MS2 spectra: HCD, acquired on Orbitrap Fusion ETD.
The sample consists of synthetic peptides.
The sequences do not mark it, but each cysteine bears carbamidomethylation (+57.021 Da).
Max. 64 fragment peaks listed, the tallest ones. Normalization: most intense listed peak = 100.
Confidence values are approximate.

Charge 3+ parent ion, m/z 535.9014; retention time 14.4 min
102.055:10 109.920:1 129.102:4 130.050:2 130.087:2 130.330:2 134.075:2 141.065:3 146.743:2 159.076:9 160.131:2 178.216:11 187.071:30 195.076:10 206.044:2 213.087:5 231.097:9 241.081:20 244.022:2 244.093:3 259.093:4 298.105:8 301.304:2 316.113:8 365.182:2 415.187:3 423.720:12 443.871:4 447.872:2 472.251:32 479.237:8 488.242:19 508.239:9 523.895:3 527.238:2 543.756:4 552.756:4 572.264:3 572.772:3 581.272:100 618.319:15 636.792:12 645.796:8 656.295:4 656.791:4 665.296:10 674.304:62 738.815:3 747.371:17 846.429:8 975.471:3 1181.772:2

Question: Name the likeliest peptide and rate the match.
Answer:
  EEGEGEEVEGEREK | 99%

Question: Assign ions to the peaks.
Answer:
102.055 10 a1+
109.920 1 unassigned
129.102 4 y1-H2O+
130.050 2 unassigned
130.087 2 y1-NH3+
130.330 2 unassigned
134.075 2 unassigned
141.065 3 unassigned
146.743 2 unassigned
159.076 9 internal-EG-CO
160.131 2 unassigned
178.216 11 unassigned
187.071 30 internal-EG
195.076 10 unassigned
206.044 2 unassigned
213.087 5 unassigned
231.097 9 a2+
241.081 20 b2-H2O+
244.022 2 unassigned
244.093 3 internal-GEG
259.093 4 b2+
298.105 8 b3-H2O+
301.304 2 unassigned
316.113 8 b3+
365.182 2 y6-H2O++
415.187 3 unassigned
423.720 12 y7++
443.871 4 unassigned
447.872 2 unassigned
472.251 32 unassigned
479.237 8 y8-H2O++
488.242 19 y8++
508.239 9 unassigned
523.895 3 unassigned
527.238 2 unassigned
543.756 4 y9-H2O++
552.756 4 y9++
572.264 3 y10-H2O++
572.772 3 unassigned
581.272 100 y10++
618.319 15 y5+
636.792 12 y11-H2O++
645.796 8 y11++
656.295 4 unassigned
656.791 4 unassigned
665.296 10 y12-H2O++
674.304 62 y12++
738.815 3 y13++
747.371 17 y6+
846.429 8 y7+
975.471 3 y8+
1181.772 2 unassigned

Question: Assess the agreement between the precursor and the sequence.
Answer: Taking 535.9007 as the calculated m/z, the error equals +1.4 ppm.

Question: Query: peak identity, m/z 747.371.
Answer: m/z 747.371 corresponds to y6+, i.e. the last 6 residues (EGEREK), charge 1+.